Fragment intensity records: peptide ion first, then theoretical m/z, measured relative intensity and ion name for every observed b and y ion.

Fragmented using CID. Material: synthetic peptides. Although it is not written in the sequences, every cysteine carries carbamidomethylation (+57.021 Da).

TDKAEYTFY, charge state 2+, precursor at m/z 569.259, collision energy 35
182.081(93%) <y1>
217.082(12%) <b2>
329.150(100%) <y2>
345.177(16%) <b3>
405.187(3%) <b7++>
416.214(13%) <b4>
430.197(36%) <y3>
461.221(22%) <y7++>
518.735(3%) <y8++>
545.257(87%) <b5>
593.261(48%) <y4>
708.320(49%) <b6>
722.303(7%) <y5>
793.340(13%) <y6>
809.368(51%) <b7>
921.435(7%) <y7>
956.436(62%) <b8>

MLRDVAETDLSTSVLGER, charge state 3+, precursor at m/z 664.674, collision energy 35
304.162(8%) <y2>
343.686(1%) <b6++>
361.183(70%) <y3>
381.211(1%) <y7++>
401.233(1%) <b3>
408.208(1%) <b7++>
424.727(1%) <y8++>
458.731(3%) <b8++>
474.267(48%) <y4>
481.269(2%) <y9++>
516.260(22%) <b4>
538.783(1%) <y10++>
572.787(21%) <b10++>
573.336(41%) <y5>
589.307(3%) <y11++>
615.328(1%) <b5>
616.303(13%) <b11++>
660.367(10%) <y6>
686.365(2%) <b6>
710.343(16%) <b13++>
759.877(35%) <b14++>
761.415(26%) <y7>
815.408(4%) <b7>
816.419(100%) <b15++>
844.930(9%) <b16++>
848.447(27%) <y8>
909.451(14%) <b17++>
916.456(2%) <b8>
961.531(3%) <y9>
1031.483(8%) <b9>
1076.558(1%) <y10>
1144.567(3%) <b10>
1231.599(2%) <b11>

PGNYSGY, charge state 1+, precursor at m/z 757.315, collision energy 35
239.103(4%) <y2>
269.124(59%) <b3>
326.135(8%) <y3>
432.188(82%) <b4>
489.198(9%) <y4>
519.220(69%) <b5>
576.241(100%) <b6>
603.241(12%) <y5>
660.262(11%) <y6>

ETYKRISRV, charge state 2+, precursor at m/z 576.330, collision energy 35
261.632(1%) <b4++>
274.187(2%) <y2>
361.219(2%) <y3>
379.753(2%) <y6++>
394.161(2%) <b3>
439.740(2%) <b7++>
461.285(3%) <y7++>
474.303(11%) <y4>
511.809(95%) <y8++>
517.791(100%) <b8++>
630.405(2%) <y5>
678.357(3%) <b5>
791.441(1%) <b6>
878.473(3%) <b7>

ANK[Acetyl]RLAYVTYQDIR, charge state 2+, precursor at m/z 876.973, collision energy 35
288.203(43%) <y2>
356.193(2%) <b3>
403.230(1%) <y3>
512.294(4%) <b4>
531.289(2%) <y4>
625.378(2%) <b5>
694.352(3%) <y5>
696.415(3%) <b6>
699.380(2%) <y11++>
784.433(3%) <y12++>
795.400(8%) <y6>
841.455(3%) <y13++>
859.478(18%) <b7>
894.468(5%) <y7>
958.547(7%) <b8>
1057.531(7%) <y8>
1059.595(5%) <b9>
1128.568(8%) <y9>
1222.658(2%) <b10>
1241.652(8%) <y10>
1350.716(3%) <b11>
1465.743(100%) <b12>
1578.828(4%) <b13>

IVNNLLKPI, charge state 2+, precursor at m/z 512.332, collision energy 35
213.160(8%) <b2>
229.155(59%) <y2>
235.670(6%) <y4++>
327.203(4%) <b3>
357.250(24%) <y3>
398.258(4%) <b7++>
406.255(7%) <y7++>
441.246(9%) <b4>
446.784(100%) <b8++>
455.790(94%) <y8++>
470.334(19%) <y4>
554.330(14%) <b5>
583.418(6%) <y5>
667.414(32%) <b6>
697.461(4%) <y6>
795.509(57%) <b7>
811.504(17%) <y7>
892.561(28%) <b8>
910.572(6%) <y8>